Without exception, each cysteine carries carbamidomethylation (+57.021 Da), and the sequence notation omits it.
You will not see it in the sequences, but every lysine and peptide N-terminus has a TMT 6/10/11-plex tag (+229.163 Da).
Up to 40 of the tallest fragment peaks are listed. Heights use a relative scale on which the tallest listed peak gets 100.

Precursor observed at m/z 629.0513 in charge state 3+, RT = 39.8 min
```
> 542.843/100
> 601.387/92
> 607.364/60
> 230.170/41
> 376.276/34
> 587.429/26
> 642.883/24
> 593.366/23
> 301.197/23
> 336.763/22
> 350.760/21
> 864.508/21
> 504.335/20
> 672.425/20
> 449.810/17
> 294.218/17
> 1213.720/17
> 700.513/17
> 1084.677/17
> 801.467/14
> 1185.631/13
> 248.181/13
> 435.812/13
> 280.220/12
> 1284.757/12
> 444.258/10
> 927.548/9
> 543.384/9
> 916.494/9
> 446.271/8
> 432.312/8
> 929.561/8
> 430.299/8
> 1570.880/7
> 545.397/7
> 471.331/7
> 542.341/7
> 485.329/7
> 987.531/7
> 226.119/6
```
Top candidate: KLPTADEAPQK 99%
Elemental formula: C76[13C]12H148N17[15N]3O24
Mass error: +1.7 ppm
Share of listed intensity explained: 76%
Backbone bonds with an ion: 9 of 10
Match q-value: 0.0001
Fragment annotation: 376.276 y1; 504.335 y2; 601.387 y3; 301.197 y3(2+); 672.425 y4; 801.467 y5; 916.494 y6; 987.531 y7; 1185.631 y9; 587.429 b1; 294.218 b1(2+); 700.513 b2; 350.760 b2(2+); 449.810 b4(2+); 485.329 b5(2+); 1084.677 b6; 542.843 b6(2+); 1213.720 b7; 607.364 b7(2+); 1284.757 b8; 642.883 b8(2+); 226.119 PQ internal; 230.170 intact tag

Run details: Material from Cricetulus griseus was analysed. Recorded for this sample: tmt channels: CHO-K1-IgG cells, CHL-YN-IgG cells, lung tissue (triplicates); fraction: 24. Proteins were subjected to digestion with trypsin. Mass spectrometer: Orbitrap Fusion Lumos. Fragmentation method: HCD.